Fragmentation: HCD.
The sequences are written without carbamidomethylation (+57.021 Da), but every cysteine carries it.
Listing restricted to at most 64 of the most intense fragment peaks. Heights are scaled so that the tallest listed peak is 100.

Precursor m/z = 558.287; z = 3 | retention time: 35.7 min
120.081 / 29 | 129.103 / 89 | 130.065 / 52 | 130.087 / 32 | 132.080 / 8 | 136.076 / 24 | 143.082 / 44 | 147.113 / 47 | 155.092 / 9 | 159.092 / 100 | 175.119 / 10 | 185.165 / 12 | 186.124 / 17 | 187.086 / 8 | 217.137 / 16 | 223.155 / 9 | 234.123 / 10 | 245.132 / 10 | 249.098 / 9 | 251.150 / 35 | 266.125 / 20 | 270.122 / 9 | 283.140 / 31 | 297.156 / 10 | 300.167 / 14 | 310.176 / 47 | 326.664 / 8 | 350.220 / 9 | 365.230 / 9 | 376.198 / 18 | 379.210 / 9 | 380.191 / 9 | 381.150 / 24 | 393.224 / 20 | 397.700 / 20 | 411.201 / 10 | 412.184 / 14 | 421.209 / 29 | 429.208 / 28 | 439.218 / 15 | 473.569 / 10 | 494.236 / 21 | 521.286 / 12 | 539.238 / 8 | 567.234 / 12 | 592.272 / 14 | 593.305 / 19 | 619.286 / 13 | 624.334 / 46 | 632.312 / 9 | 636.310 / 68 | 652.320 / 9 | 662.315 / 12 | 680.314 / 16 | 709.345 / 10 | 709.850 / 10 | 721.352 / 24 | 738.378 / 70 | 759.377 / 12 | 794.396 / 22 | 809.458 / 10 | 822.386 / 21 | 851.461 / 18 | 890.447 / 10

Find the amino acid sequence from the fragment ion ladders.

The precursor at m/z 558.287, charge 3+, has a neutral mass of 1671.839 Da.

Reading from the C-terminal end, the y series starts at water plus a proton (19.018):
y1 147.113: +128.095 = K
y2 310.176: +163.063 = Y
y3 439.218: +129.042 = E
y5 624.334: +185.116 = a gap, perhaps G + K
y6 738.378: +114.044 = N
y7 851.461: +113.083 = L/I
Between the last y ion and the whole peptide (MH+): 821.39 = an unresolved gap

b ions read from the N-terminal end; the starting point is a proton (1.007):
b(n) 143.082: +142.075 = tentatively A + A
b(n) 393.224: +250.142 = a gap, perhaps H + L/I
b(n) 521.286: +128.062 = Q
b(n) 636.310: +115.024 = D
b(n) 822.386: +186.076 = W

The steps fix [gap 142.075][gap 250.142]QDWLN[gap 185.116]EYK, where a mass stands for residues that they leave open. Leu and Ile weigh the same, so both are written L.

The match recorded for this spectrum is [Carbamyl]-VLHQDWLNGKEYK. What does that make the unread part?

[Carbamyl]-V weighs 142.074, for the gap of 142.075.
LH weighs 250.143, for the gap of 250.142.
GK weighs 185.116, for the gap of 185.116.
Calculated mass 1671.837 Da; observed 1671.839 Da.

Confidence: confident
Matched peaks: y1-H2O (129.10), y1-NH3 (130.09), imm Y (136.08), b1 (143.08), y1 (147.11), imm W (159.09), GK internal (186.12), LH-CO internal (223.16), LH internal (251.15), HQ internal (266.13), NGK internal (300.17), y2 (310.18), a3 (365.23), LHQ internal (379.21), HQD internal (381.15), b3 (393.22), y3-H2O (421.21), NGKE internal (429.21), y3 (439.22), LHQD internal (494.24), b4 (521.29), HQDW internal (567.23), b5-NH3 (619.29), y5 (624.33), b5 (636.31), y11++ (709.35), y11++ 13C (709.85), y6-NH3 (721.35), y6 (738.38), a6 (794.40), b6 (822.39), y7 (851.46)